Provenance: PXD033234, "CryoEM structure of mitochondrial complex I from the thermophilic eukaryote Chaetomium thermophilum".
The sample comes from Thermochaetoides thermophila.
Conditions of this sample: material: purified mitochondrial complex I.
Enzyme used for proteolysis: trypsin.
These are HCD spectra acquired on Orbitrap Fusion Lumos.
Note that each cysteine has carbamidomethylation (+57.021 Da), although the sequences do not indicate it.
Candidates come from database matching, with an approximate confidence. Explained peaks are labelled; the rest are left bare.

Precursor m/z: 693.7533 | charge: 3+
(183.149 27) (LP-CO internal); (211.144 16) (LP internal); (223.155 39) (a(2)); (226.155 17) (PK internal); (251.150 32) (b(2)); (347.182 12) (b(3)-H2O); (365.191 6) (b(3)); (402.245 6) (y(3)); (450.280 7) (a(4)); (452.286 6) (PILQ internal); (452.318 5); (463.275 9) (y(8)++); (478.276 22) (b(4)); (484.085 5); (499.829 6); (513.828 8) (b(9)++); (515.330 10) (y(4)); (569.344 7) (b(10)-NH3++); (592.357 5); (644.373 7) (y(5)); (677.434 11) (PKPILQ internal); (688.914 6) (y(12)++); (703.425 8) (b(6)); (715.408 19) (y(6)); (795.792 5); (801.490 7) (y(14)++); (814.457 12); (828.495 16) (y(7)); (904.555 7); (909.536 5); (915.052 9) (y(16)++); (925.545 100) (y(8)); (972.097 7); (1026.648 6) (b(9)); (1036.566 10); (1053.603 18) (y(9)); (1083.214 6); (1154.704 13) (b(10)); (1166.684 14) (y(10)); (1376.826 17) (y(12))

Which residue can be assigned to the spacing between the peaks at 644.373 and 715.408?
They sit 71.035 apart, and that matches alanine (A) (residue mass 71.037).

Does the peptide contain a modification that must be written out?
No, nothing to report.

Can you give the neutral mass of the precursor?
Mass (neutral) 2078.238 Da, computed as (m/z − 1.00728) × 3.

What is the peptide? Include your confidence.
HINLPKPILQPLAELINR
Assignment confidence: 99%